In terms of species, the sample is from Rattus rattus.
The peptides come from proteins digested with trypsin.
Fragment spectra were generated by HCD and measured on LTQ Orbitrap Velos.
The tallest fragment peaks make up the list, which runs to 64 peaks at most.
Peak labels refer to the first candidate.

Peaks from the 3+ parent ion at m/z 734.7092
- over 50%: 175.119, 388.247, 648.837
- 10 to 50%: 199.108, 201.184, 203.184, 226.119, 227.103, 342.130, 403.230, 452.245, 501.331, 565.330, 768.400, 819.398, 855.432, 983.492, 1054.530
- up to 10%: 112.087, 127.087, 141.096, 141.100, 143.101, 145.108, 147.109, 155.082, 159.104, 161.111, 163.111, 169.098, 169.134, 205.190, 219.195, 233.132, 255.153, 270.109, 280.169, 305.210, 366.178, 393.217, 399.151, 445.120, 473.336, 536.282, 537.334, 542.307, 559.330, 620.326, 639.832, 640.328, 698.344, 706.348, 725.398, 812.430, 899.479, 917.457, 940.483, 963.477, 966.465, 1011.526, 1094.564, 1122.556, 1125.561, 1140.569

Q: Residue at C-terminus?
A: It is arginine (R).

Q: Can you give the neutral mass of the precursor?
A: 2201.106 Da. Working: subtract the proton mass 1.00728 from the m/z, then multiply by 3.

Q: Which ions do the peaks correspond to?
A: R-NH3 immonium at 112.087 | internal GP-CO at 127.087 | internal PA-CO at 141.100 | internal GP at 155.082 | internal PA at 169.098 | y1 at 175.119 | internal PE-CO at 199.108 | internal GPA at 226.119 | internal PE at 227.103 | internal DGP at 270.109 | y4^2+ at 280.169 | cleaved tag at 305.210 | internal PED at 342.130 | y6^2+ at 393.217 | internal PEDG at 399.151 | y3 at 403.230 | b1 at 452.245 | b2-CH4SO at 501.331 | y9^2+ at 536.282 | a2 at 537.334 | y4-NH3 at 542.307 | y4 at 559.330 | b2 at 565.330 | y11^2+ at 620.326 | y12-H2O^2+ at 639.832 | y12-NH3^2+ at 640.328 | y12^2+ at 648.837 | y13^2+ at 706.348 | y6-NH3 at 768.400 | y15^2+ at 819.398 | y7-NH3 at 855.432 | b6-CH4SO at 899.479 | b6 at 963.477 | y8-NH3 at 983.492 | y9-NH3 at 1054.530 | y10-NH3 at 1125.561

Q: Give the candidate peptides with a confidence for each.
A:
- (+304.21)-M(+15.99)IPEDGPAAQSPERVER	99%

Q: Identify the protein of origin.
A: 2-oxoglutarate dehydrogenase-like, mitochondrial (Ogdhl, D3ZQD3, Rattus norvegicus), residues 870 to 886.